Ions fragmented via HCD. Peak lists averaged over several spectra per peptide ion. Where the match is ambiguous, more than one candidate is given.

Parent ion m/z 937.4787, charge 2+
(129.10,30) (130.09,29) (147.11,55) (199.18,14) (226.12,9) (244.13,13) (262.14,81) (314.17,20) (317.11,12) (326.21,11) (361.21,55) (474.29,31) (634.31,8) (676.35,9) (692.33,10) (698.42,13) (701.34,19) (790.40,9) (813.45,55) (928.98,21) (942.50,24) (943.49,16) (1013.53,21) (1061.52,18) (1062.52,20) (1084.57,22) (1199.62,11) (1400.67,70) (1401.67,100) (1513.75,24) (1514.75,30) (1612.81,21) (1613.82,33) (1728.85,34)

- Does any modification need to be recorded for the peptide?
  No modification to report.

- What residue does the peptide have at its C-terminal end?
  Lysine (K).

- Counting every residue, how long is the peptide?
  17 residues in total.

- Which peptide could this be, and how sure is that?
  IIERSVDEAANSDIVDK
Match confidence: high, 99%

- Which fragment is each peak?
  129.10: y1-H2O
130.09: y1-NH3
147.11: y1
199.18: a2
244.13: y2-H2O
262.14: y2
317.11: internal NSD
361.21: y3
474.29: y4
676.35: y6
692.33: b13-NH3++
698.42: b6
790.40: y7
813.45: b7
928.98: prec-NH3++
942.50: b8
943.49: b8 13C
1013.53: b9
1061.52: y10
1062.52: y10 13C
1084.57: b10
1400.67: b13
1401.67: b13 13C
1513.75: b14
1514.75: b14 13C
1612.81: b15
1613.82: b15 13C